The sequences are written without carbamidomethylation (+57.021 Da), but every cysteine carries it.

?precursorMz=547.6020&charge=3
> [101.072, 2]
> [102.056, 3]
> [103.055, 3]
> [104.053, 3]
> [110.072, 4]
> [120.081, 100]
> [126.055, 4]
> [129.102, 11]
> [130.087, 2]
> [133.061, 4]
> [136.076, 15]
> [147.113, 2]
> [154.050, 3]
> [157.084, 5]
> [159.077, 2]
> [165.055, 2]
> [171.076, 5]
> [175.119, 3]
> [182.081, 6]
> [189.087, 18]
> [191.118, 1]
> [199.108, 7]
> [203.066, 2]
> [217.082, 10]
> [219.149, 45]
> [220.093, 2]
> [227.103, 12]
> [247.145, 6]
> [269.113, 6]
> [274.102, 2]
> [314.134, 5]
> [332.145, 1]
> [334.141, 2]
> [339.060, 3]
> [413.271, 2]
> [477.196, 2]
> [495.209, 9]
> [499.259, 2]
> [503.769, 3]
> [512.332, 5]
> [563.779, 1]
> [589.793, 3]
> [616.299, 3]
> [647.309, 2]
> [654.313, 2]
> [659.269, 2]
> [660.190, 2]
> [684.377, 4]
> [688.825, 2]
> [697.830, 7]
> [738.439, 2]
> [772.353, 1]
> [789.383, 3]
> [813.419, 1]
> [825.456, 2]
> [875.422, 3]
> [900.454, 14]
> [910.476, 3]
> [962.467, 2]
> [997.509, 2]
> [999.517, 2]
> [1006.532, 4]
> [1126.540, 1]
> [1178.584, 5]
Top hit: FVSEGDGGRLKPESY
Conf.: 0.99
Monoisotopic mass: 1639.7842 Da
Precursor mass error: -0.0 ppm
Observed mass: 1639.784 Da
Stretches of unproven order: F1-V2, G5-D6, G7-K11, P12-E13
Annotated peaks: 182.081 is y1 | 269.113 is y2 | 495.209 is y4 | 1006.532 is y9 | 503.769 is y9(2+) | 1178.584 is y11 | 589.793 is y11(2+) | 654.313 is y12(2+) | 697.830 is y13(2+) | 247.145 is b2 | 477.196 is y4-H2O | 688.825 is y13-H2O(2+) | 219.149 is a2 | 189.087 is int(SE-CO) | 199.108 is int(PE-CO) | 217.082 is int(SE) | 227.103 is int(PE) | 274.102 is int(SEG) | 314.134 is int(PES) | 102.056 is immonium E | 120.081 is immonium F | 136.076 is immonium Y

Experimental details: In terms of species, the sample is from Homo sapiens. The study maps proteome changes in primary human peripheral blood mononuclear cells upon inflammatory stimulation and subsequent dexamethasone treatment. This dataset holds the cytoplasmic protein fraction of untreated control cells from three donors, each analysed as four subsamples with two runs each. The sample: material: peripheral blood mononuclear cells; treatment: untreated control; extract: cytoplasmic proteins; method: LC-MS/MS, Q Exactive. The fragmentation method was HCD.